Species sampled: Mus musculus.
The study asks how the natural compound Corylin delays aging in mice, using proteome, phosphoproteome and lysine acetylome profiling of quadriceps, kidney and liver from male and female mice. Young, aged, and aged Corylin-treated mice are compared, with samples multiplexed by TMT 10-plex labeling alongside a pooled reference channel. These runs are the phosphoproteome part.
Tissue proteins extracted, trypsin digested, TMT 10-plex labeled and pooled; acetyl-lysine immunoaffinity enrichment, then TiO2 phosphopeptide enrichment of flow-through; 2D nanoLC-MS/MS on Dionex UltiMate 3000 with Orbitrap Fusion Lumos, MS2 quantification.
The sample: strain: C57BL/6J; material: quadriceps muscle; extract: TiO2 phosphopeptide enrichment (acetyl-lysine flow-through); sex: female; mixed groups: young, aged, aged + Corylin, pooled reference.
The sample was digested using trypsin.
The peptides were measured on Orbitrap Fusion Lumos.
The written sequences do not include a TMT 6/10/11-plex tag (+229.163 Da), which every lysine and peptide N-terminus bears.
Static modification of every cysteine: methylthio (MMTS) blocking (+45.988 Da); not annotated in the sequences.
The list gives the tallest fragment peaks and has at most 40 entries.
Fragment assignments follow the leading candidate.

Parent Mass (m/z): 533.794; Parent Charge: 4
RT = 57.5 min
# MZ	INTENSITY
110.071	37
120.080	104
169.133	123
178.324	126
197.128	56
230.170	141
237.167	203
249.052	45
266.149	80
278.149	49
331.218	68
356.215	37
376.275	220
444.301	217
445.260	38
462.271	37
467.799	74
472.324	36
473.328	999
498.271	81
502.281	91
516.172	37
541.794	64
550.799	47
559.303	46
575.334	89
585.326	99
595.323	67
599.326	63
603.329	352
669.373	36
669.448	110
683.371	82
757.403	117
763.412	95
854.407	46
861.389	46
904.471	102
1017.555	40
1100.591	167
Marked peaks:
ion	m/z
imm(F)	120.080
PV-CO internal	169.133
PV internal	197.128
tag ion	230.170
y2++	237.167
PPA internal	266.149
y1	376.275
b2	445.260
PPAPV internal	462.271
y7++	467.799
y2	473.328
b3	502.281
a4	575.334
b4	603.329
y4	669.448
b6	757.403
b7	904.471
b8	1017.555
b9-H3PO4	1100.591
Hits:
  QSGTPGFLT(ph)PPAPVPK, probability 99%
Mods: phosphorylation on T9 | Share of listed intensity explained: 69% | Bonds covered: 10 of 15 | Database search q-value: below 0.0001 | Protein match: Serine/threonine-protein kinase WNK1 (Wnk1, P83741) | Taxon: Mus musculus | Neutral mass: 2131.147 Da | Order not shown by the fragments: Q1-S2, P5-G6, P10-A12, P13-V14